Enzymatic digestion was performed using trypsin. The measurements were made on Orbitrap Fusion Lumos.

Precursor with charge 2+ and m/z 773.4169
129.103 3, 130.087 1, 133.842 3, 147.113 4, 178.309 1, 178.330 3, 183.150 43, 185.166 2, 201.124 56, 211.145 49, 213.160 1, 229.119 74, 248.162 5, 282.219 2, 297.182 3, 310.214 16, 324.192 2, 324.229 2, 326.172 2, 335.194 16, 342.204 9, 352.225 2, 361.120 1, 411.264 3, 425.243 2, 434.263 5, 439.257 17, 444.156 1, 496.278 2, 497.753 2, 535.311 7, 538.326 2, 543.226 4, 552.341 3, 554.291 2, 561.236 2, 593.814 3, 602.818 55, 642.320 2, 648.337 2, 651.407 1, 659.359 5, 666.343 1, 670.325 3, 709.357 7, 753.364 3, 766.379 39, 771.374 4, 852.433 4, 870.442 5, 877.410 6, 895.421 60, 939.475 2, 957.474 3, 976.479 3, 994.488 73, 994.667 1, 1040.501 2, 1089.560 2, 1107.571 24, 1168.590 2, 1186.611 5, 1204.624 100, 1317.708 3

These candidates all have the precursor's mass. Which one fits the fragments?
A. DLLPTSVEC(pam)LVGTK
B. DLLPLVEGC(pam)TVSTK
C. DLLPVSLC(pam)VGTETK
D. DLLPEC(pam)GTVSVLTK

Selected: B, DLLPLVEGC(pam)TVSTK.

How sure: 0.99
Explained peaks:
ion	m/z
y1	147.113
y2	248.162
y3	335.194
y4	434.263
y5	535.311
y6	709.357
y7	766.379
y8	895.421
y9	994.488
y9++	497.753
y10	1107.571
y10++	554.291
y11	1204.624
y11++	602.818
y12	1317.708
y12++	659.359
b2	229.119
b3	342.204
b4	439.257
b5	552.341
b6	651.407
y1-H2O	129.103
y1-NH3	130.087
y8-H2O	877.410
y9-H2O	976.479
y10-H2O	1089.560
y11-H2O	1186.611
y11-H2O++	593.814
b3-H2O	324.192
a2	201.124
a4	411.264
internal LP-CO	183.150
internal LV-CO	185.166
internal LP	211.145
internal LV	213.160
internal PLV	310.214
internal LLP	324.229
internal EGC(pam)	361.120
internal PLVEG	496.278
internal PLVEGC(pam)	670.325